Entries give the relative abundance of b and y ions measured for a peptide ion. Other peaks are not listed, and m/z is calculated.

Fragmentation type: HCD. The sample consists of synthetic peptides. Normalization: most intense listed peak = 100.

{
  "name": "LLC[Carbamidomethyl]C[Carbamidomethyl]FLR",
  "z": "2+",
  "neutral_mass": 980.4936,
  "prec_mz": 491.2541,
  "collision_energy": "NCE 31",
  "msms": [[175.12, 18, "y1"], [227.18, 11, "b2"], [288.20, 5, "y2"], [378.17, 17, "y5++"], [387.21, 3, "b3"], [434.71, 5, "y6++"], [435.27, 8, "y3"], [595.30, 25, "y4"], [755.33, 100, "y5"], [868.42, 21, "y6"]]
}

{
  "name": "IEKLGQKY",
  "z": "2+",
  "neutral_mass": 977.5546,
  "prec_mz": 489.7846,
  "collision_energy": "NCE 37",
  "msms": [[182.08, 55, "y1"], [243.13, 47, "b2"], [310.18, 67, "y2"], [368.72, 13, "y6++"], [371.23, 20, "b3"], [438.23, 36, "y3"], [484.31, 28, "b4"], [495.26, 55, "y4"], [608.34, 69, "y5"], [669.39, 9, "b6"], [736.44, 100, "y6"], [865.48, 81, "y7"]]
}

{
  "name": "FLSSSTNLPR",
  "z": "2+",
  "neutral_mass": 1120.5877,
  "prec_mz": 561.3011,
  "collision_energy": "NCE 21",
  "msms": [[261.16, 47, "b2"], [272.17, 12, "y2"], [348.19, 8, "b3"], [385.26, 3, "y3"], [431.22, 6, "y8++"], [435.22, 1, "b4"], [487.77, 4, "y9++"], [499.30, 3, "y4"], [522.26, 1, "b5"], [600.35, 7, "y5"], [687.38, 10, "y6"], [774.41, 15, "y7"], [850.43, 4, "b8"], [861.44, 100, "y8"], [974.53, 3, "y9"]]
}

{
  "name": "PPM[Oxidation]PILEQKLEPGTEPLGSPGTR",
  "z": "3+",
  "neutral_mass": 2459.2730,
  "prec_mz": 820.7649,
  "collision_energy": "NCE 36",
  "msms": [[175.12, 5, "y1"], [195.11, 12, "b2"], [342.15, 11, "b3"], [392.72, 8, "y8++"], [430.24, 17, "y4"], [517.27, 4, "y5"], [552.29, 10, "b5"], [574.29, 18, "y6"], [582.33, 11, "b10++"], [584.80, 11, "y12++"], [646.85, 6, "b11++"], [665.37, 12, "b6"], [687.38, 9, "y7"], [784.43, 91, "y8"], [794.41, 14, "b7"], [913.47, 9, "y9"], [922.47, 12, "b8"], [1014.52, 9, "y10"], [1050.57, 3, "b9"], [1060.07, 3, "y20++"], [1071.54, 16, "y11"], [1168.60, 100, "y12"], [1297.64, 18, "y13"], [1410.72, 8, "y14"]]
}

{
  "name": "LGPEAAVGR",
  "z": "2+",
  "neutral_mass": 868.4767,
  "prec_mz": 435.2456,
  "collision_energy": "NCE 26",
  "msms": [[171.11, 4, "b2"], [232.14, 3, "y2"], [331.21, 5, "y3"], [350.19, 100, "y7++"], [378.70, 13, "y8++"], [397.21, 1, "b4"], [402.25, 15, "y4"], [468.25, 1, "b5"], [473.28, 27, "y5"], [602.33, 15, "y6"], [699.38, 11, "y7"], [756.40, 18, "y8"]]
}

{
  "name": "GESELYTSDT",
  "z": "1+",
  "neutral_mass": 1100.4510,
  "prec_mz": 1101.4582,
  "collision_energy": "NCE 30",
  "msms": [[120.07, 8, "y1"], [187.07, 44, "b2"], [235.09, 28, "y2"], [274.10, 56, "b3"], [322.12, 31, "y3"], [403.15, 98, "b4"], [423.17, 46, "y4"], [516.23, 100, "b5"], [586.24, 61, "y5"], [679.29, 43, "b6"], [699.32, 11, "y6"], [780.34, 23, "b7"]]
}

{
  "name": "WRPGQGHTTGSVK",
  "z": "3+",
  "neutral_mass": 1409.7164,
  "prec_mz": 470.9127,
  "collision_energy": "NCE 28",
  "msms": [[147.11, 84, "y1"], [246.18, 13, "y2"], [343.19, 39, "b2"], [365.20, 28, "y7++"], [390.23, 5, "y4"], [393.71, 7, "y8++"], [410.20, 66, "b7++"], [460.73, 38, "b8++"], [491.28, 40, "y5"], [497.26, 6, "b4"], [534.78, 40, "y11++"], [539.76, 21, "b10++"], [583.28, 79, "b11++"], [592.33, 100, "y6"], [625.32, 22, "b5"], [632.81, 25, "b12++"], [682.34, 38, "b6"], [729.39, 8, "y7"], [786.41, 6, "y8"], [819.40, 5, "b7"]]
}

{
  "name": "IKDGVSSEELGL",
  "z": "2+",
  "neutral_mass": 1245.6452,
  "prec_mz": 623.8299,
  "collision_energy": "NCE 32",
  "msms": [[132.10, 48, "y1"], [189.12, 100, "y2"], [242.19, 8, "b2"], [302.21, 17, "y3"], [357.21, 5, "b3"], [408.71, 3, "b8++"], [414.23, 2, "b4"], [431.25, 2, "y4"], [473.23, 11, "b9++"], [513.30, 15, "b5"], [529.77, 1, "b10++"], [558.28, 2, "b11++"], [600.34, 7, "b6"], [687.37, 5, "b7"], [734.36, 1, "y7"], [816.41, 14, "b8"], [945.45, 63, "b9"], [1058.54, 24, "b10"], [1115.56, 14, "b11"], [1133.57, 6, "y11"]]
}

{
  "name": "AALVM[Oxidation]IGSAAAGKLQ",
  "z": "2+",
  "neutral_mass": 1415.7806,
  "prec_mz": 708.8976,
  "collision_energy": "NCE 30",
  "msms": [[143.08, 9, "b2"], [147.08, 39, "y1"], [256.17, 100, "b3"], [260.16, 26, "y2"], [355.23, 34, "b4"], [388.26, 14, "y3"], [445.28, 47, "y4"], [502.27, 48, "b5"], [516.31, 39, "y5"], [531.78, 8, "y11++"], [579.32, 1, "b13++"], [581.32, 11, "y12++"], [587.35, 44, "y6"], [615.35, 15, "b6"], [637.86, 2, "y13++"], [658.39, 19, "y7"], [672.37, 4, "b7"], [673.38, 2, "y14++"], [745.42, 22, "y8"], [759.41, 4, "b8"], [802.44, 98, "y9"], [830.44, 5, "b9"], [901.48, 5, "b10"], [915.53, 43, "y10"], [972.52, 3, "b11"], [1029.54, 1, "b12"], [1062.56, 41, "y11"], [1157.63, 2, "b13"], [1161.63, 10, "y12"], [1270.72, 4, "b14"], [1274.71, 2, "y13"]]
}

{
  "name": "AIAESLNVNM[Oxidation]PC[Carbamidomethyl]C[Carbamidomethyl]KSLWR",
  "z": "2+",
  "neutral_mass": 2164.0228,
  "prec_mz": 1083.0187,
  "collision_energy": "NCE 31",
  "msms": [[175.12, 31, "y1"], [185.13, 28, "b2"], [256.17, 24, "b3"], [361.20, 21, "y2"], [385.21, 7, "b4"], [472.24, 24, "b5"], [474.28, 7, "y3"], [561.31, 34, "y4"], [585.32, 10, "b6"], [689.41, 7, "y5"], [699.37, 10, "b7"], [790.86, 14, "y12++"], [798.44, 28, "b8"], [847.40, 10, "y13++"], [990.96, 10, "y16++"], [1059.51, 7, "b10"], [1106.52, 100, "y8"], [1367.60, 38, "y10"]]
}